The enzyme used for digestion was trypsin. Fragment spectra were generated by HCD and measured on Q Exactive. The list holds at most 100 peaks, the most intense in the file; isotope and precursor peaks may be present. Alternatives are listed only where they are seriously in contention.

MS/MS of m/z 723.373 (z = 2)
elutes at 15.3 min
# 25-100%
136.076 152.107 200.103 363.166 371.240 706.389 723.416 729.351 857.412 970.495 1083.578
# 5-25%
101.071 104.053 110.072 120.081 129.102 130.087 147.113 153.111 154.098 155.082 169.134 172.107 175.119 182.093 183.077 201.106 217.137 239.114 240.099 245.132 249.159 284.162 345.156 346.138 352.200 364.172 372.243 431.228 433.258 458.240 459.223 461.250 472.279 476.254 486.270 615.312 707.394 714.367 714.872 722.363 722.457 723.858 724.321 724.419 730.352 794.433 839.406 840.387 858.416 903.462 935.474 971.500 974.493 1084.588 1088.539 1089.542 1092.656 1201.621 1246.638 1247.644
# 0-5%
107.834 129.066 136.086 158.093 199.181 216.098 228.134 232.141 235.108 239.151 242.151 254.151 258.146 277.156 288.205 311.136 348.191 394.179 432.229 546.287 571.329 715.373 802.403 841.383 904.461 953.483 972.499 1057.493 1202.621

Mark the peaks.
175.119 → y1 +R
371.240 → y2 +K[Crotonyl]
486.270 → y3 +D
615.312 → y4 +E
729.351 → y5 +N
857.412 → y6 +Q
970.495 → y7 +L
1083.578 → y8 +I
1246.638 → y9 +Y
200.103 → b2 +QA
363.166 → b3 +Y
476.254 → b4 +I
158.093 → y1-NH3
839.406 → y6-H2O
840.387 → y6-NH3
182.093 → b2-H2O
183.077 → b2-NH3
345.156 → b3-H2O
346.138 → b3-NH3
458.240 → b4-H2O
459.223 → b4-NH3
571.329 → b5-H2O
1057.493 → b9-H2O
101.071 → a1
172.107 → a2
714.367 → prec-H2O²⁺
235.108 → internal-AY
242.151 → internal-LQ
249.159 → internal-YI-CO
277.156 → internal-YI
348.191 → internal-AYI
136.076 → Imm-Y
201.106 → b2 M+1
364.172 → b3 M+1
372.243 → y2 M+1
714.872 → prec-H2O²⁺ M+1
715.373 → prec-H2O²⁺ M+2
730.352 → y5 M+1
841.383 → y6-NH3 M+1
858.416 → y6 M+1
971.500 → y7 M+1
972.499 → y7 M+2
1084.588 → y8 M+1
1247.644 → y9 M+1

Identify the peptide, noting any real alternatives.
QAYILQNEDK[Crotonyl]R
Reliability: 99%